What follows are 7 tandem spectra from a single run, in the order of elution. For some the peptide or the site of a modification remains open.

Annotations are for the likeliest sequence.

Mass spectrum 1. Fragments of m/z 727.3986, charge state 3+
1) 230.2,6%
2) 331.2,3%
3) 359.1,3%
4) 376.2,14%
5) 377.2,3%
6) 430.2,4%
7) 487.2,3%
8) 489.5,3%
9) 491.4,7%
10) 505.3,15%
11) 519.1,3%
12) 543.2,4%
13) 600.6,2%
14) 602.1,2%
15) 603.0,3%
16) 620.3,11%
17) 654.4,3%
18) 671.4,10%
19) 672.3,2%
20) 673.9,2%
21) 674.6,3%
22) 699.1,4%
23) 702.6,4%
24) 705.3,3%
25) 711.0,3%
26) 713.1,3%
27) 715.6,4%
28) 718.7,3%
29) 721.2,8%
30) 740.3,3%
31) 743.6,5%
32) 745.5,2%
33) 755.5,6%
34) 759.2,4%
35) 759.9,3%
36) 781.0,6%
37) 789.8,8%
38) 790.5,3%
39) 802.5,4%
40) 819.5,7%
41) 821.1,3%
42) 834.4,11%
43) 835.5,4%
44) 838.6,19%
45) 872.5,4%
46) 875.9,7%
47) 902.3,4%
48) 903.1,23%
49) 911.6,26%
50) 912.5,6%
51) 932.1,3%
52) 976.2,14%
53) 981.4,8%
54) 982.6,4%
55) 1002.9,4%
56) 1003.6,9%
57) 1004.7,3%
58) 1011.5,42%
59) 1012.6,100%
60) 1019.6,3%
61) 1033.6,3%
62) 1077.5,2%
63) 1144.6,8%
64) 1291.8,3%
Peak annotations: 376.2 -> y1, 505.3 -> y2, 620.3 -> y3, 673.9 -> y8^2, 755.5 -> y9^2, 819.5 -> y10^2, 875.9 -> y11^2, 911.6 -> y12^2, 430.2 -> b2, 671.4 -> b4, 834.4 -> b5, 981.4 -> b6, 491.4 -> b6^2, 1144.6 -> b7, 781.0 -> b10^2, 838.6 -> b11^2, 903.1 -> b12^2, 872.5 -> y5-NH3, 331.2 -> a1, 377.2 -> y1 isotope, 672.3 -> b4 isotope, 835.5 -> b5 isotope, 982.6 -> b6 isotope
Hits:
1. (+229.16)-EALQYFYFLRDEK(+229.16) (very high)
Matched intensity: 41%
Protein: Nuclear pore complex protein Nup93 (NUP93, Q8N1F7)
Measured neutral mass: 2179.174 Da

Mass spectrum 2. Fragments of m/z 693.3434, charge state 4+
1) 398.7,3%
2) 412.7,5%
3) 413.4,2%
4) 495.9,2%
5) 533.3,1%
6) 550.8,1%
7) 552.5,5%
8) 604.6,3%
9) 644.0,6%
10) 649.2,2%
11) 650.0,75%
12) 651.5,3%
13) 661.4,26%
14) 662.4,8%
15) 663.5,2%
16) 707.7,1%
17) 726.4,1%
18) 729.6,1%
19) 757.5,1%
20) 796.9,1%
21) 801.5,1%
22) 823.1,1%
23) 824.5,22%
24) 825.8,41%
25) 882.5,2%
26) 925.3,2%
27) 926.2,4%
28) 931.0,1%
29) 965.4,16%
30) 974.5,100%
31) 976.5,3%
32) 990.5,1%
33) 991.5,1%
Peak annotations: 925.3 -> y15^2, 650.0 -> y16^3, 604.6 -> b4, 661.4 -> b5, 824.5 -> b6, 651.5 -> b11-H2O^2, 825.8 -> y13^2 or b14^2, 965.4 -> y16-NH3^2 or y16-H2O^2, 662.4 -> b5 isotope
Hits:
1. (+229.16)-VFGAGYPSLPTMTVSDWYEQHR (high)
Matched intensity: 57%
Protein: Immunoglobulin-binding protein 1 (IGBP1, P78318)
Measured neutral mass: 2769.344 Da

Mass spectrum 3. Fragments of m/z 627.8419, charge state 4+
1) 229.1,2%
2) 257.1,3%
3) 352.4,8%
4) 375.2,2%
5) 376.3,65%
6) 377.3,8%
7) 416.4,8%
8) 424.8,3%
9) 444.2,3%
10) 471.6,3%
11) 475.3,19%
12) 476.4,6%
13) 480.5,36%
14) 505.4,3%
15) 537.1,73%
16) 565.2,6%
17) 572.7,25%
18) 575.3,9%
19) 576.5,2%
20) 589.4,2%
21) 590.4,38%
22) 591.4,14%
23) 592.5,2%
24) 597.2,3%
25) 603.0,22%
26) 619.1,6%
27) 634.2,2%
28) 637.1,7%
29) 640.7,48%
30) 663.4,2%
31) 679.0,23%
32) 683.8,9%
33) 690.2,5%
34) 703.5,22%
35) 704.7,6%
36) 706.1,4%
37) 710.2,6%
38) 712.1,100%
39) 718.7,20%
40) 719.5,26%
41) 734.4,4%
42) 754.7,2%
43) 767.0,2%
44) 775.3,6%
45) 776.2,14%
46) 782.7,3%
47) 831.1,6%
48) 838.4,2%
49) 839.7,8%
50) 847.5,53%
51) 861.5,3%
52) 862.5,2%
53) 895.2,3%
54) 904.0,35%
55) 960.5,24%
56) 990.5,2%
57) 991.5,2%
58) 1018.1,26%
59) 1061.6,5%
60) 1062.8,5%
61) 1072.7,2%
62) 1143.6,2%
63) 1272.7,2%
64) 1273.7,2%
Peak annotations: 376.3 -> y1, 475.3 -> y2, 590.4 -> y3, 703.5 -> y4, 619.1 -> y8^2, 683.8 -> y9^2, 839.7 -> y12^2, 444.2 -> b2, 575.3 -> b3, 480.5 -> b6^2, 1072.7 -> b7, 1143.6 -> b8, 572.7 -> b8^2, 1272.7 -> b9, 637.1 -> b9^2, 537.1 -> b7^2 or y7^2, 718.7 -> b10^2 or y10^2, 377.3 -> y1 isotope, 476.4 -> y2 isotope, 576.5 -> b3 isotope, 591.4 -> y3 isotope, 1273.7 -> b9 isotope
Hits:
1. (+229.16)-DVMQQQLAEYQELLDVK(+229.16) (very high)
Matched intensity: 44%
Protein: Lamin-B2 (LMNB2, Q03252)
Measured neutral mass: 2507.338 Da

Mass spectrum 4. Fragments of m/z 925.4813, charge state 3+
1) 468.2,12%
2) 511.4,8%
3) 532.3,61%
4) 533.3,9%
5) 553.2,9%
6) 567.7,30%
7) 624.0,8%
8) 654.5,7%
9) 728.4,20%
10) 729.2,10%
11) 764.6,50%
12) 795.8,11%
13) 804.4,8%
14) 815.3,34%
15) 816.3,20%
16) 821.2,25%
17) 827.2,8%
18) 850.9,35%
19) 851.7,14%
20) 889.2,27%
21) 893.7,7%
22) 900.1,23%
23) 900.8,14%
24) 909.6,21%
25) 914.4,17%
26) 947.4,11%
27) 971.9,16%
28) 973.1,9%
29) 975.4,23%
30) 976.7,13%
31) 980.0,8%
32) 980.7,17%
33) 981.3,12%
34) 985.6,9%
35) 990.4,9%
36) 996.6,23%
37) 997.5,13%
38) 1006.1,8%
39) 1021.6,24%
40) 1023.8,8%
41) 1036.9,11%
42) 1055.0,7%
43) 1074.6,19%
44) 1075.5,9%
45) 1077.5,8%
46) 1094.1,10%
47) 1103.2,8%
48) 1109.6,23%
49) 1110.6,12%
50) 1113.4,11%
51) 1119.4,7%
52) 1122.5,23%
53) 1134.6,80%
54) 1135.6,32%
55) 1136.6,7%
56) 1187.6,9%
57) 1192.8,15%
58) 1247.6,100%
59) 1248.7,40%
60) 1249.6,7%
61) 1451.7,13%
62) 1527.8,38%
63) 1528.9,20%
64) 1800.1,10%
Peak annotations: 532.3 -> y4, 728.4 -> y6, 815.3 -> y7, 975.4 -> y8, 1074.6 -> y9, 1187.6 -> y10, 1527.8 -> y13, 764.6 -> y13^2, 821.2 -> y14^2, 511.4 -> b7^2, 1134.6 -> b8, 567.7 -> b8^2, 1247.6 -> b9, 850.9 -> b13^2, 900.8 -> b14^2, 980.7 -> b15^2, 1023.8 -> b16^2, 1122.5 -> b18^2, 804.4 -> b5-NH3, 533.3 -> y4 isotope, 729.2 -> y6 isotope, 816.3 -> y7 isotope, 1075.5 -> y9 isotope, 1135.6 -> b8 isotope, 1248.7 -> b9 isotope, 1528.9 -> y13 isotope
Hits:
1. (+229.16)-FSLDEEAILPDQIVC(+57.02)SPVPM(+15.99)LR (high)
Matched intensity: 61%
Protein: 5'-3' exoribonuclease 2 (XRN2, Q9H0D6)
Measured neutral mass: 2773.422 Da

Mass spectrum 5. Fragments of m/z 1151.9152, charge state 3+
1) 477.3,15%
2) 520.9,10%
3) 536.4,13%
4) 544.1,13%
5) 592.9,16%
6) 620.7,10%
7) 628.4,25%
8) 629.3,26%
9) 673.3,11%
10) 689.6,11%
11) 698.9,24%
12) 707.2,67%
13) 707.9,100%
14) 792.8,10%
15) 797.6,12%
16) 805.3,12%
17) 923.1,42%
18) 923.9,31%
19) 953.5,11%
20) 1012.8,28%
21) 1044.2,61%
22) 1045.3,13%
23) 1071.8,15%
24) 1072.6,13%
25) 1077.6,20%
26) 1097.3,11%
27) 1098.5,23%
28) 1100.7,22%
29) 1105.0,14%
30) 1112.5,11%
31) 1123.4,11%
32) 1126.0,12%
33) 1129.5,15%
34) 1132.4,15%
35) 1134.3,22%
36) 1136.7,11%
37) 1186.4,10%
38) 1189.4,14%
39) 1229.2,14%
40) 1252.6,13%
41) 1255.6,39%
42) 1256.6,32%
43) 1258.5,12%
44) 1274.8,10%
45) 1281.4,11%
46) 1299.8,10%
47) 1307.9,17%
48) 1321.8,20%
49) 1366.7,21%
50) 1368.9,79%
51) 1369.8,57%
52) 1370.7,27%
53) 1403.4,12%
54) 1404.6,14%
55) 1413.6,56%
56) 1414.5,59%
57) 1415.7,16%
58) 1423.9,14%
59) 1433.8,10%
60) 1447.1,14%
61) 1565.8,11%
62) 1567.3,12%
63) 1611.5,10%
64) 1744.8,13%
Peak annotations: 1413.6 -> y12, 707.2 -> y12^2, 805.3 -> y14^2, 1255.6 -> b9, 1368.9 -> b10, 923.1 -> b14^2, 1098.5 -> b18^2, 1565.8 -> b26-H2O^2, 1256.6 -> b9 isotope, 1369.8 -> b10 isotope, 1414.5 -> y12 isotope
Hits:
1. (+229.16)-WIDTQVVLALPYDTPVPGYM(+15.99)NNTVNTMR (moderate)
2. (+229.16)-WIDTQVVLALPYDTPVPGYMNNTVNTM(+15.99)R (very low)
Protein: Glycogen phosphorylase, liver form (PYGL, P06737)
Measured neutral mass: 3452.724 Da

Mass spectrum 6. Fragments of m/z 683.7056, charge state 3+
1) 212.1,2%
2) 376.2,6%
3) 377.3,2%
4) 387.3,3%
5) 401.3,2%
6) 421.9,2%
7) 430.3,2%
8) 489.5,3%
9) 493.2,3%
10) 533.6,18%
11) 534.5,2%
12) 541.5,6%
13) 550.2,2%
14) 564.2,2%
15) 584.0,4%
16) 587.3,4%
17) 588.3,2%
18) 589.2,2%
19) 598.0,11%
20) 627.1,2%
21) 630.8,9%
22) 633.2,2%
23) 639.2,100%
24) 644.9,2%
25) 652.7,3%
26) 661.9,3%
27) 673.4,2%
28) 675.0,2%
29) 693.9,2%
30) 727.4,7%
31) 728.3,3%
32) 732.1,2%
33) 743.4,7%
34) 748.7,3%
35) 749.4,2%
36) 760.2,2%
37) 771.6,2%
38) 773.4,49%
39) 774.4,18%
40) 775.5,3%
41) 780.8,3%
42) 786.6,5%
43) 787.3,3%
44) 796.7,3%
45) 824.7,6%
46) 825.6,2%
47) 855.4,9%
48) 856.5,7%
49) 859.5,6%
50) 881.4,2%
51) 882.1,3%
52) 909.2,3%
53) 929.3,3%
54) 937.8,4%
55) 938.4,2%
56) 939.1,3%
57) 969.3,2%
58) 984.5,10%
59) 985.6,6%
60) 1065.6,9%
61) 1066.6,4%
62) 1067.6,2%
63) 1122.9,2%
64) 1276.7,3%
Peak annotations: 727.4 -> y5, 855.4 -> y6, 1065.6 -> y8, 533.6 -> y8^2, 1276.7 -> y10, 639.2 -> y10^2, 587.3 -> b3, 773.4 -> b4, 984.5 -> b6, 541.5 -> b7^2, 598.0 -> b8^2, 661.9 -> b9^2, 743.4 -> b10^2, 881.4 -> b12^2, 588.3 -> b3 isotope, 728.3 -> y5 isotope, 774.4 -> b4 isotope, 985.6 -> b6 isotope, 1066.6 -> y8 isotope
Hits:
1. (+229.16)-EDLWPNPLQYYLLR (very high)
Matched intensity: 67%
Protein: Testis-specific Y-encoded-like protein 1 (TSPYL1, Q9H0U9)
Measured neutral mass: 2048.095 Da

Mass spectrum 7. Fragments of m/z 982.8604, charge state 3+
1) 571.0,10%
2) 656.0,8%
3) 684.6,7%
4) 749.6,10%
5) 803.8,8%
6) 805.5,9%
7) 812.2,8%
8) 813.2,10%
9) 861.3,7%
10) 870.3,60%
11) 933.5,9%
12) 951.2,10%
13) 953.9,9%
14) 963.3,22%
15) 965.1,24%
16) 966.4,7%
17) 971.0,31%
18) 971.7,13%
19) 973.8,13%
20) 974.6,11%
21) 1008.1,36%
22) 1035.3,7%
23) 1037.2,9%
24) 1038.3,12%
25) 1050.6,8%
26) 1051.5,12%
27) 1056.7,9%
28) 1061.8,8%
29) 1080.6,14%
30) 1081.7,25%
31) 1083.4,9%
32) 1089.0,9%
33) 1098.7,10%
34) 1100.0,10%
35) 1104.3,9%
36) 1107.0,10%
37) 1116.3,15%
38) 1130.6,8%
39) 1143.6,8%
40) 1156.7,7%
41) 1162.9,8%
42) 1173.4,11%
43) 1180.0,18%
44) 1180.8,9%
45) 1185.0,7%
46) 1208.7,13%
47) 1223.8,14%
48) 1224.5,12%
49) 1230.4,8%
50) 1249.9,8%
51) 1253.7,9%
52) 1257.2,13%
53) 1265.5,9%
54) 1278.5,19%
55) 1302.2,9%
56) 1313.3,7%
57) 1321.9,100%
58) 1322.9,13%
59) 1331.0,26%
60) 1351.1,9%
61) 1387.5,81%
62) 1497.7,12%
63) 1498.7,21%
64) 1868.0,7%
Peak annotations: 933.5 -> y8, 1080.6 -> y9, 1208.7 -> y10, 1321.9 -> y11, 684.6 -> b4, 1497.7 -> b11, 749.6 -> b11^2, 870.3 -> b13^2, 1051.5 -> b16^2, 861.3 -> b13-H2O^2, 1322.9 -> y11 isotope
Hits:
1. (+229.16)-IEVLQNELDDVQLQFSEQSTLIR (high)
Matched intensity: 27%
Protein: Golgin subfamily B member 1 (GOLGB1, Q14789)
Measured neutral mass: 2945.559 Da

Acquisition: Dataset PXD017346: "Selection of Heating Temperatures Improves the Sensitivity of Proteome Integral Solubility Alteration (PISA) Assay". The sample under study is from Homo sapiens. Conditions of this sample: material: cell line lysate. The protease used was trypsin. How were the spectra acquired? On Orbitrap Fusion, using CID. Fragments were measured at unit resolution, so match them within 0.5 m/z.